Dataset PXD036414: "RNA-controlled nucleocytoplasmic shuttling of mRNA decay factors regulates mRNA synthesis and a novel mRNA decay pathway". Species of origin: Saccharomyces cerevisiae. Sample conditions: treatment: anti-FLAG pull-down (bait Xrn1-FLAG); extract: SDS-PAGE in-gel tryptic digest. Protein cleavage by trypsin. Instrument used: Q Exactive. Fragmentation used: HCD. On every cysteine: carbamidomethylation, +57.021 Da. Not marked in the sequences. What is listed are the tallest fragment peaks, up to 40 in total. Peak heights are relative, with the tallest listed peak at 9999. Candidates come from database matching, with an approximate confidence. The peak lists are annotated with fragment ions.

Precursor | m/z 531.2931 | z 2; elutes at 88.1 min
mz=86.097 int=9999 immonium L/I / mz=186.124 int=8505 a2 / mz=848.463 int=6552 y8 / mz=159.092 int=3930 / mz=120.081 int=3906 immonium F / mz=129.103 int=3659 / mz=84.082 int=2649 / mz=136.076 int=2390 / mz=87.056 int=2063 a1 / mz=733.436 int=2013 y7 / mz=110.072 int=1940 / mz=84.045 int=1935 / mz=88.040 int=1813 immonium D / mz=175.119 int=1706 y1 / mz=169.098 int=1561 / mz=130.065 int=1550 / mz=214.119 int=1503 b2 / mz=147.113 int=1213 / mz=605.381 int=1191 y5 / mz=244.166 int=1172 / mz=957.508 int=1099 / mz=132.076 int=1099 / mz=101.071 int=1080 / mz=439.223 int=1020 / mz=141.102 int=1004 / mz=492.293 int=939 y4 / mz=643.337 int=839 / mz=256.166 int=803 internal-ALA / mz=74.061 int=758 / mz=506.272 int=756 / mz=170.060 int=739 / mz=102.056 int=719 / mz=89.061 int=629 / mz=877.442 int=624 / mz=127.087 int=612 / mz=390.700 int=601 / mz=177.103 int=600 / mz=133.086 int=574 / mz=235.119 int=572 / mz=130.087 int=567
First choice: NVDGALAFVR
Chance of being right: 99%
Modifications: none; Elemental formula: C47H76N14O14; Mass error: +4.8 ppm; Backbone bonds with an ion: 5 of 9; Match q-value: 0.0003; Precursor neutral mass: 1060.572 Da; Stretches of unproven order: N1-V2, G4-A5, A7-V9